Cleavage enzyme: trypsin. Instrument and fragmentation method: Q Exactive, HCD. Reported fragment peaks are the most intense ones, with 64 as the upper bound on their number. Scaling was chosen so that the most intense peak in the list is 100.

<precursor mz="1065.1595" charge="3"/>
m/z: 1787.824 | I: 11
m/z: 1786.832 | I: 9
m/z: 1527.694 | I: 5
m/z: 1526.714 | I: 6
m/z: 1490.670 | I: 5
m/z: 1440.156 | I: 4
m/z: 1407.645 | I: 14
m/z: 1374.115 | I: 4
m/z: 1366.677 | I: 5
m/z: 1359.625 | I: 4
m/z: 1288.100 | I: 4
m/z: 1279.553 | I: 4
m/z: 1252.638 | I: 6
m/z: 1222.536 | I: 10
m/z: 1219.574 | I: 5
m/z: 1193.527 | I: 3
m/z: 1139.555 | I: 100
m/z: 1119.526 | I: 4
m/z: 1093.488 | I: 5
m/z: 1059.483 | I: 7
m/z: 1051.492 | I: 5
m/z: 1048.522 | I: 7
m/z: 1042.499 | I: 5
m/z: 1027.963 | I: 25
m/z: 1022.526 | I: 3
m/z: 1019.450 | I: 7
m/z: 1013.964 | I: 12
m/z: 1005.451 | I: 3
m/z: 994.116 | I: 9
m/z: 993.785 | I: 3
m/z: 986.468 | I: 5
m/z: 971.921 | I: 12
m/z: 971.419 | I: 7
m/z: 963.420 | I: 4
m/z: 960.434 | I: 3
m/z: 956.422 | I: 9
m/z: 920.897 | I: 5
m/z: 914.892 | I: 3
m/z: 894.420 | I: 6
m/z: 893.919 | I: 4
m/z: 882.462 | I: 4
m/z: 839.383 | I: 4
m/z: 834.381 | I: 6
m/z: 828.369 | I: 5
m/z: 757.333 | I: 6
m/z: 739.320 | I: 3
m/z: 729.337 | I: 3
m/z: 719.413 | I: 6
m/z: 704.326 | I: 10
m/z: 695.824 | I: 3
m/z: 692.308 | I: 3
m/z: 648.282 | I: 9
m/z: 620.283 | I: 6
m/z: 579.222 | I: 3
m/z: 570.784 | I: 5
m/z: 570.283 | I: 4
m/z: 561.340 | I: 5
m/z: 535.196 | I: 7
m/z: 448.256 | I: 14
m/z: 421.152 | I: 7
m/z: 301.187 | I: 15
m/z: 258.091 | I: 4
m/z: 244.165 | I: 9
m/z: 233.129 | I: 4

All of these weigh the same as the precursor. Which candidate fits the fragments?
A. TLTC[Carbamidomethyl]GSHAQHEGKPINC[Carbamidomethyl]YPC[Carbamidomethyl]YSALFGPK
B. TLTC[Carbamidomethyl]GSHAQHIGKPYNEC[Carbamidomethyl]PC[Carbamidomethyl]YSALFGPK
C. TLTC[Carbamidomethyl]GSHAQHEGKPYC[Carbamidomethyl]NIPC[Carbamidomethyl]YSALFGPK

Option: C; peptide: TLTC[Carbamidomethyl]GSHAQHEGKPYC[Carbamidomethyl]NIPC[Carbamidomethyl]YSALFGPK.

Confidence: 0.99
Interpreted peaks: 244.165 [y(2)] | 258.091 [int. PC[Carbamidomethyl]] | 301.187 [y(3)] | 421.152 [int. PYC[Carbamidomethyl]] | 448.256 [y(4)] | 535.196 [int. PYC[Carbamidomethyl]N] | 561.340 [y(5)] | 570.283 [y(10)^2] | 570.784 [y(10)^2 13C] | 579.222 [int. PC[Carbamidomethyl]YSA] | 648.282 [int. PYC[Carbamidomethyl]NI] | 692.308 [int. PC[Carbamidomethyl]YSAL] | 704.326 [b(13)^2] | 719.413 [y(7)] | 729.337 [a(7)] | 739.320 [b(7)-H2O] | 757.333 [b(7)] | 828.369 [b(8)] | 834.381 [b(15)^2] | 882.462 [y(8)] | 893.919 [y(15)^2] | 894.420 [y(15)^2 13C] | 956.422 [b(9)] | 971.419 [b(17)^2] | 971.921 [b(17)^2 13C] | 986.468 [y(17)^2] | 993.785 [y(26)^3] | 994.116 [y(26)^3 13C] | 1019.450 [b(18)-NH3^2] | 1027.963 [b(18)^2] | 1042.499 [y(9)] | 1059.483 [precursor-NH3^3] | 1093.488 [b(10)] | 1119.526 [y(19)^2] | 1139.555 [y(10)] | 1222.536 [b(11)] | 1252.638 [y(11)] | 1279.553 [b(12)] | 1359.625 [y(24)^2] | 1366.677 [y(12)] | 1407.645 [b(13)] | 1526.714 [y(13)] | 1786.832 [y(15)] | 1787.824 [y(15) 13C]